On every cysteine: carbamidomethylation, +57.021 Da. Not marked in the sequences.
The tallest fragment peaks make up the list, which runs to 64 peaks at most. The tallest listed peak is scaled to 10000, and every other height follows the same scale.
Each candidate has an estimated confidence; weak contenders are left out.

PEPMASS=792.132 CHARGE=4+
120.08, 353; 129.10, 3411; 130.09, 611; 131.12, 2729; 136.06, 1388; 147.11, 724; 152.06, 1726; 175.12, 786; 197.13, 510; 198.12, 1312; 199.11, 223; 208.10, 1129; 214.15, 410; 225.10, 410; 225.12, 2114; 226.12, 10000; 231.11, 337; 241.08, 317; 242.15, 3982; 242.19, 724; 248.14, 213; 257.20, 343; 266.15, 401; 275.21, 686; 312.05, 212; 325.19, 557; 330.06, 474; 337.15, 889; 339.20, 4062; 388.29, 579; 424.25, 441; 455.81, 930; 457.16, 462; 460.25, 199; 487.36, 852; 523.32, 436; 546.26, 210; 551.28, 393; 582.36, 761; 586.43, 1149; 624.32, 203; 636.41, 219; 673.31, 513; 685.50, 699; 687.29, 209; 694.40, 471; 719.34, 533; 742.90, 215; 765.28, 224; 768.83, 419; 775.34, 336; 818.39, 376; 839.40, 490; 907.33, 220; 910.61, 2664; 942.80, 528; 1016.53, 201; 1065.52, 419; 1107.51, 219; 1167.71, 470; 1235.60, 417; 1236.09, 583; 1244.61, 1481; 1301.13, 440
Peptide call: IQPQLPDEDGNHS[+79.9663]DKEDEQPQVVVLKK, high, 99%
Mods: phosphorylation on S13; Formula: C132H214N37O51P; Monoisotopic mass: 3164.5027 Da; Organism: Mus musculus; Order not shown by the fragments: I1-Q2, Q4-D9, G10-D17, E18-Q19, P20-Q21
Assignments:
129.10,y(1)-H2O
130.09,y(1)-NH3
147.11,y(1)
214.15,a(2)
225.12,b(2)-NH3
242.15,b(2)
257.20,y(2)-H2O
275.21,y(2)
325.19,internal PQV
339.20,b(3)
388.29,y(3)
424.25,internal PQVV
455.81,y(8) 2+
457.16,internal PDED
487.36,y(4)
523.32,internal PQVVV
551.28,internal PQLPD
586.43,y(5)
685.50,y(6)
910.61,y(8)
1016.53,y(18)-H3PO4 2+
1065.52,y(18) 2+
1167.71,y(10)
1244.61,y(22)-H3PO4 2+
1301.13,y(23)-H3PO4 2+

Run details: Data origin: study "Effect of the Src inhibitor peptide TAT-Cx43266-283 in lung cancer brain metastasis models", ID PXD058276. The analysed material came from Mus musculus. Conditions of this sample: extract: phosphopeptides (titanium dioxide enrichment). Proteins were subjected to digestion with trypsin. Run on Q Exactive.